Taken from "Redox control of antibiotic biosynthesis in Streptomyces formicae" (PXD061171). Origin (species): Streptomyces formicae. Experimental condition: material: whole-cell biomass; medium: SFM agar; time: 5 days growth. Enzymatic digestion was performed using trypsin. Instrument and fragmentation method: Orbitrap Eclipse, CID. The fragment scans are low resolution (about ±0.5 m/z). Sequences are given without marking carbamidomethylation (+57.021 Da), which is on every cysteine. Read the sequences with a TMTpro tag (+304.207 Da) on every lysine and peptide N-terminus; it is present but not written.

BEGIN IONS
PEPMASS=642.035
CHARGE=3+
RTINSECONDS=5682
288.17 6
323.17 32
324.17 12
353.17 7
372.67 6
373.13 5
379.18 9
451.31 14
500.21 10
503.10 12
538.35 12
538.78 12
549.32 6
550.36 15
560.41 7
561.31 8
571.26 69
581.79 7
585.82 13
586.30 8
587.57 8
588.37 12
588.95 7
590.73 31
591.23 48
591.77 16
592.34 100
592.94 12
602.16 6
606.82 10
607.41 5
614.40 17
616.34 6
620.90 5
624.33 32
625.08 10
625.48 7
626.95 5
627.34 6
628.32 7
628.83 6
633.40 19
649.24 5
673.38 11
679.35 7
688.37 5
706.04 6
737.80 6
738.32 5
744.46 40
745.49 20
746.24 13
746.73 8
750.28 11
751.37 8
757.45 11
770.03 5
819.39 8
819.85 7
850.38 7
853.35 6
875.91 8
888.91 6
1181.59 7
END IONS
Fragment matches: y2+ = 288.17, b7++ = 503.10, b8++ = 538.78, b3+ = 560.41, y10++ = 591.23, y5+ = 649.24, b4+ = 673.38, b5+ = 744.46, b5+ M+1 = 745.49, y6+ = 750.28, b13++ = 819.39, b14++ = 875.91
Putative IDs:
#1 IAALAPYAVTM(+15.99)DVLR (prob. 0.90)
Modified residues: oxidation on M11; Elemental formula: C81[13C]7H147N19[15N]2O24S; Bond coverage: 9 of 14; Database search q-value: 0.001; Protein: Ornithine carbamoyltransferase (KY5_6118, A0A291QHZ9); Position in protein: 248-262; Species: Streptomyces formicae